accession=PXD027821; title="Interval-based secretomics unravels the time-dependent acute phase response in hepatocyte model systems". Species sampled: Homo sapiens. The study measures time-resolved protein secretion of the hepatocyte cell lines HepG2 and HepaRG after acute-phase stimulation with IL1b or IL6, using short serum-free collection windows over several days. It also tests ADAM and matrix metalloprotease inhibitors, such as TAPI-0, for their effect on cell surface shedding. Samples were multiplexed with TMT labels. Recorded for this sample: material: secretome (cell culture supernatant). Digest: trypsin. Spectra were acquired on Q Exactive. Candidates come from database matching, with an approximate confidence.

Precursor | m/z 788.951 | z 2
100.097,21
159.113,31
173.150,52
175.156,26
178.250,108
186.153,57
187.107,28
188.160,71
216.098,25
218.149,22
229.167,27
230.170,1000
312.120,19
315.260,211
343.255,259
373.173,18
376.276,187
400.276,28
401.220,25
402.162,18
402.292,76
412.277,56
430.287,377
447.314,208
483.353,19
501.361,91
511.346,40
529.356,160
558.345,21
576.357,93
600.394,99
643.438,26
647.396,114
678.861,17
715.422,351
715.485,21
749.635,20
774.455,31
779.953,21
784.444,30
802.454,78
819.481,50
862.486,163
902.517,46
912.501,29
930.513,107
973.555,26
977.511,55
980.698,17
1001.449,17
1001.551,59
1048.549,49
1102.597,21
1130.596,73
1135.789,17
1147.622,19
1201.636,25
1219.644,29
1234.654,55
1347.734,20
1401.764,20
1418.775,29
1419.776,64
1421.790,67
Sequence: (tmt)-LSVADSQAEAK(tmt)
Confidence: 99%
Modifications: a TMT 6/10/11-plex tag on the N-terminus and a TMT 6/10/11-plex tag on K11; Share of listed intensity explained: 83%; Backbone bonds with an ion: 10 of 10; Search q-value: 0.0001; Measured neutral mass: 1575.887 Da; Order not shown by the fragments: none
Peak identities:
100.097,21 [n/a]
159.113,31 [SV-CO internal]
173.150,52 [n/a]
175.156,26 [n/a]
178.250,108 [n/a]
186.153,57 [n/a]
187.107,28 [SV internal]
188.160,71 [n/a]
216.098,25 [SQ internal]
218.149,22 [n/a]
229.167,27 [n/a]
230.170,1000 [cleaved tag]
312.120,19 [n/a]
315.260,211 [a1]
343.255,259 [b1]
373.173,18 [SVAD internal]
376.276,187 [y1]
400.276,28 [n/a]
401.220,25 [n/a]
402.162,18 [ADSQ internal]
402.292,76 [a2]
412.277,56 [b2-H2O]
430.287,377 [b2]
447.314,208 [y2]
483.353,19 [n/a]
501.361,91 [a3]
511.346,40 [b3-H2O]
529.356,160 [b3]
558.345,21 [y3-H2O]
576.357,93 [y3]
600.394,99 [b4]
643.438,26 [n/a]
647.396,114 [y4]
678.861,17 [n/a]
715.422,351 [b5]
715.485,21 [n/a]
749.635,20 [n/a]
774.455,31 [a6]
779.953,21 [precursor-H2O 2+]
784.444,30 [b6-H2O]
802.454,78 [b6]
819.481,50 [n/a]
862.486,163 [y6]
902.517,46 [a7]
912.501,29 [b7-H2O]
930.513,107 [b7]
973.555,26 [a8]
977.511,55 [y7]
980.698,17 [n/a]
1001.449,17 [n/a]
1001.551,59 [b8]
1048.549,49 [y8]
1102.597,21 [a9]
1130.596,73 [b9]
1135.789,17 [n/a]
1147.622,19 [y9]
1201.636,25 [b10]
1219.644,29 [n/a]
1234.654,55 [y10]
1347.734,20 [n/a]
1401.764,20 [n/a]
1418.775,29 [n/a]
1419.776,64 [n/a]
1421.790,67 [n/a]